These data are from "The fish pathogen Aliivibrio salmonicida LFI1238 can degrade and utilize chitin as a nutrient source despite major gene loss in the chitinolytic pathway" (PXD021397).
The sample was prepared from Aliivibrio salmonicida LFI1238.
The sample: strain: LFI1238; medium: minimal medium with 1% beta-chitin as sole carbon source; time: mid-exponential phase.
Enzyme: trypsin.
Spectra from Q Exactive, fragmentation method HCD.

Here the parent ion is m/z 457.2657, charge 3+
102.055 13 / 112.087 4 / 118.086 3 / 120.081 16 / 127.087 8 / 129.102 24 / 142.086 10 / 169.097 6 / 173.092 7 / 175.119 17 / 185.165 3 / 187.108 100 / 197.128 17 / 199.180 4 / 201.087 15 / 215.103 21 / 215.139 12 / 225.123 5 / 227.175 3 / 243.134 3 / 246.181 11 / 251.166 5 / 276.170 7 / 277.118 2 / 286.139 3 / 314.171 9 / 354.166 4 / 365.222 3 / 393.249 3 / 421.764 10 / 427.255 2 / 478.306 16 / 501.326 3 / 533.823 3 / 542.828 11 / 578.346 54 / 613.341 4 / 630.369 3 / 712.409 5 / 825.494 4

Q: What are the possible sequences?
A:
1. DVAEILVEGLRR: 99%

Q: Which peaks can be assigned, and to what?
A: {"175.119": "y1", "501.326": "y4", "251.166": "y4^2", "630.369": "y5", "365.222": "y6^2", "421.764": "y7^2", "478.306": "y8^2", "542.828": "y9^2", "578.346": "y10^2", "215.103": "b2", "286.139": "b3", "613.341": "y5-17", "712.409": "y6-17", "825.494": "y7-17", "533.823": "y9-18^2", "187.108": "a2", "173.092": "internal AE-28", "199.180": "internal IL-28", "201.087": "internal AE", "215.139": "internal EI-28", "225.123": "internal EI-18", "227.175": "internal IL", "243.134": "internal EI", "314.171": "internal AEI", "427.255": "internal AEIL", "102.055": "immonium E", "112.087": "immonium R-17"}

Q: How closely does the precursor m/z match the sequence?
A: Calculation gives m/z 457.2648, hence an error of +2.0 ppm.

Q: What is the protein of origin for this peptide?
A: Glutamine--fructose-6-phosphate aminotransferase [isomerizing] (glmS, B6EN88), residues 12 to 23.